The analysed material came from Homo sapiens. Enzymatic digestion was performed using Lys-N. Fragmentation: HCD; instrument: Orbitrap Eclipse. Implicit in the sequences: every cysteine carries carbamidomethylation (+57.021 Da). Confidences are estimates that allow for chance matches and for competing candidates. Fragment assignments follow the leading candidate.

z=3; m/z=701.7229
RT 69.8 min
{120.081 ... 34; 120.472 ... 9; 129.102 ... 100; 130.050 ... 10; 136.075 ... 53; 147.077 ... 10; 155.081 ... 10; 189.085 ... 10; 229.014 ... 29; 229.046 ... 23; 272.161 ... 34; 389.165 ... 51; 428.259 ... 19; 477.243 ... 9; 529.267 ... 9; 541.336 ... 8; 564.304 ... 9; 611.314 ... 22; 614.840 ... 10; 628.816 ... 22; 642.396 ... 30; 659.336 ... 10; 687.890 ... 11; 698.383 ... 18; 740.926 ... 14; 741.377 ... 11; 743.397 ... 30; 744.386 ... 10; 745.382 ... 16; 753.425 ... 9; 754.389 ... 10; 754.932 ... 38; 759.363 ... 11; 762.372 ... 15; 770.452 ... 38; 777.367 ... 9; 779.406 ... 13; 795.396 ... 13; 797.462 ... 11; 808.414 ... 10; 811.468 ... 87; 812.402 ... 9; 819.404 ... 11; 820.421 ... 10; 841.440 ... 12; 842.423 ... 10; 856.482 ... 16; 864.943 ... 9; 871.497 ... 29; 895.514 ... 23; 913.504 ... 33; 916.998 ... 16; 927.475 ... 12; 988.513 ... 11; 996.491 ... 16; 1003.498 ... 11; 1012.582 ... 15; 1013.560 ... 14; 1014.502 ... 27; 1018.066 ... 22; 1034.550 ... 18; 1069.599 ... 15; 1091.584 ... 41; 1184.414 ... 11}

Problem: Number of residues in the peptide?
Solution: 20 amino acid residues.

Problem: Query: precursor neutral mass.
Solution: Result 2102.147 Da; calc: (m/z − 1.00728) × 3.

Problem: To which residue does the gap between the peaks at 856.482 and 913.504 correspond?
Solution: Observed 57.022, residue mass 57.021, matched to glycine (G).

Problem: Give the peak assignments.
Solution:
  136.075 immonium Y
  272.161 y3
  428.259 y4
  541.336 y5
  642.396 y6
  743.397 b7
  753.425 y7-NH3
  770.452 y7
  856.482 b8
  871.497 y8
  895.514 b9-H2O
  913.504 b9
  1012.582 b10
  1034.550 y9
  1069.599 b11
  1091.584 y10

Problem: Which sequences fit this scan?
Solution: {"KVNNSSLIGVGYTQTLRPGV": 0.99}

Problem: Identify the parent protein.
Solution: Non-selective voltage-gated ion channel VDAC2 (VDAC2, P45880), residues 247 to 266.

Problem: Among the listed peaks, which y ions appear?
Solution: y3, y4, y5, y6, y7, y8, y9 and y10.

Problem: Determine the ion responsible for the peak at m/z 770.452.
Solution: The signal at m/z 770.452 is annotated y7: the last 7 residues (QTLRPGV), charge 1+.

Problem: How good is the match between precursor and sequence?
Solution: A theoretical m/z of 701.7234 puts the error at -0.7 ppm.